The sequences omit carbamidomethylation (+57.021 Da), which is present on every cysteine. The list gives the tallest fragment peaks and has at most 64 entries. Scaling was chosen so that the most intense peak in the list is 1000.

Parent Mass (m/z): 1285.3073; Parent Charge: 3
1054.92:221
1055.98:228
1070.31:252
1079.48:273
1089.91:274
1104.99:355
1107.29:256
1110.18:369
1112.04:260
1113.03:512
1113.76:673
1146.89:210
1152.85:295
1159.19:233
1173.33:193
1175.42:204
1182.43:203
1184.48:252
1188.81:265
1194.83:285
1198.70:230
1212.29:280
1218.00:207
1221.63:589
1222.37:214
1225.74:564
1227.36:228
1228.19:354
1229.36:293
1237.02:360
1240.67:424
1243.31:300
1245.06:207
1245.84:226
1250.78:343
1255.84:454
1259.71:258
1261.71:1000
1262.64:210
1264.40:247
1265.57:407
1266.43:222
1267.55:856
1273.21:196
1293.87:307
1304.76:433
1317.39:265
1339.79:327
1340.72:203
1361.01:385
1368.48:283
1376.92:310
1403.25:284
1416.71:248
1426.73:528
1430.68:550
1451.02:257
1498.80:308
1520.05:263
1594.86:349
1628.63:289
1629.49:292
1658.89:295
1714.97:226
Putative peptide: DLEDETLWVEERLPLAQSADYGTNLQTVQLFMK picked at isotope +1
Confidence: 0.25
Could also be: DLEDETLWVEERLPLAQ[Deamidated]SADYGTNLQTVQLFMK 0.10
Neutral mass: 3852.900 Da (M+1 peak)
Peak annotations for the leading candidate:
ion	m/z
y10	1221.63
b25^2	1430.68
y25^2	1426.73
y20^2	1113.03
y24^2	1376.92
b13 13C	1629.49
b13	1628.63
b30^2	1714.97

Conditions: Digested with trypsin. Precursors were fragmented using CID. Fragment m/z values are accurate only to about 0.5.